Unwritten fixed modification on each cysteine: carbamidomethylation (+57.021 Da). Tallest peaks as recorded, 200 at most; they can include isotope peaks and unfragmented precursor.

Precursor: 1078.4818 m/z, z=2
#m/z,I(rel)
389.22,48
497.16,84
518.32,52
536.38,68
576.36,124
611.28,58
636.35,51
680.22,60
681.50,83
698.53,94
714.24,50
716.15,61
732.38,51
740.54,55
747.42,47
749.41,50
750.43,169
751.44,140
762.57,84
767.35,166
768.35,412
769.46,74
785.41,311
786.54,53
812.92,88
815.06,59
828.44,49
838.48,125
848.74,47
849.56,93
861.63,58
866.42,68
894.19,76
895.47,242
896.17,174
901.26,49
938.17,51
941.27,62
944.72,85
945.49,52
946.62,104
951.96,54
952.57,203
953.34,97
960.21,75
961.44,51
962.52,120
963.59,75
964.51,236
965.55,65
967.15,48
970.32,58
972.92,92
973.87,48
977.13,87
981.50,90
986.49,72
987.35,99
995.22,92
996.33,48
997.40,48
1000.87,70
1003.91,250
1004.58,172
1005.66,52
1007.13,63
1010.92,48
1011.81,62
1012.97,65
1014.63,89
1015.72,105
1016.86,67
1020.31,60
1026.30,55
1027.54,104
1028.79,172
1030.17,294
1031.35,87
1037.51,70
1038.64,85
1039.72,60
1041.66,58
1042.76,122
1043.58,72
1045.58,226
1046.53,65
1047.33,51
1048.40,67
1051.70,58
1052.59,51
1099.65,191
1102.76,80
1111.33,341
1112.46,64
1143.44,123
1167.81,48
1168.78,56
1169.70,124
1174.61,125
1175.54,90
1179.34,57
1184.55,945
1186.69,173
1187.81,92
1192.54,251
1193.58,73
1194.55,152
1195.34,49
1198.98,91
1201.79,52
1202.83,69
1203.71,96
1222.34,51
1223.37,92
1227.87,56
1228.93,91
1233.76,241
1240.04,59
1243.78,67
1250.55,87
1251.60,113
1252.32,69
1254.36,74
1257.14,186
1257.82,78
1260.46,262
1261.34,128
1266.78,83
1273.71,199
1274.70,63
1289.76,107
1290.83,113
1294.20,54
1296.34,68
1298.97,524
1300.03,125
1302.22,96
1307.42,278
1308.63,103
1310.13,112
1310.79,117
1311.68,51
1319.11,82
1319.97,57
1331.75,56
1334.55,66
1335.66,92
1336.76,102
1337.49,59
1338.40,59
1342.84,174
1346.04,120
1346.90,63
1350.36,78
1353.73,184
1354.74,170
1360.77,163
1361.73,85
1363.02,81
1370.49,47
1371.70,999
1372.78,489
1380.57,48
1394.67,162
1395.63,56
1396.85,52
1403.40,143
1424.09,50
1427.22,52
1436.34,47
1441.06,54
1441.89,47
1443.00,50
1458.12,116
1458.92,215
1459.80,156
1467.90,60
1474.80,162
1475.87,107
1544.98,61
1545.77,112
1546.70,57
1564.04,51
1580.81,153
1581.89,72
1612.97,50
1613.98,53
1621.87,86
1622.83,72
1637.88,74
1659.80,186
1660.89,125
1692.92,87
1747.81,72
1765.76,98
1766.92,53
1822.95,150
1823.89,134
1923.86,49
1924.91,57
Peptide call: GIYYNSSPYFDSWGQGTTL (confident, 99%)
Chemical formula: C100H134N22O32
Intensity explained: 29%
Cleavages seen: 12 of 18
Observed mass: 2154.949 Da
Peak labels: 576.36 y6, 762.57 y7, 849.56 y8, 964.51 y9, 1111.33 y10, 1371.70 y12, 1545.77 y14, 1659.80 y15, 497.16 b4, 611.28 b5, 698.53 b6, 785.41 b7, 1045.58 b9, 1192.54 b10, 1394.67 b12, 1580.81 b13, 1637.88 b14, 1765.76 b15, 1923.86 b17, 1353.73 y12-H2O, 681.50 b6-NH3, 767.35 b7-H2O, 768.35 b7-NH3, 1027.54 b9-H2O, 1174.61 b10-H2O, 1747.81 b15-H2O, 1822.95 y16 or b16, 769.46 b7-NH3 isotope, 786.54 b7 isotope, 965.55 y9 isotope, 1046.53 b9 isotope, 1112.46 y10 isotope, 1193.58 b10 isotope, 1354.74 y12-H2O isotope, 1372.78 y12 isotope, 1395.63 b12 isotope, 1546.70 y14 isotope, 1581.89 b13 isotope, 1660.89 y15 isotope, 1766.92 b15 isotope, 1924.91 b17 isotope

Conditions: Biological source: Homo sapiens. Conditions of this sample: strain: HEK293 Flp-In T-REx; material: cells; genotype: tetracycline-inducible BirA*-glucocorticoid receptor (wild type GR); treatment: vehicle (ethanol); time: 2 h; temperature: 37 °C (no heat shock); extract: SUMO2/3 immunoprecipitation. Proteolytic enzyme: trypsin. Instrument: LTQ Orbitrap Elite; fragmentation: CID. Fragments were measured at unit resolution, so match them within 0.5 m/z.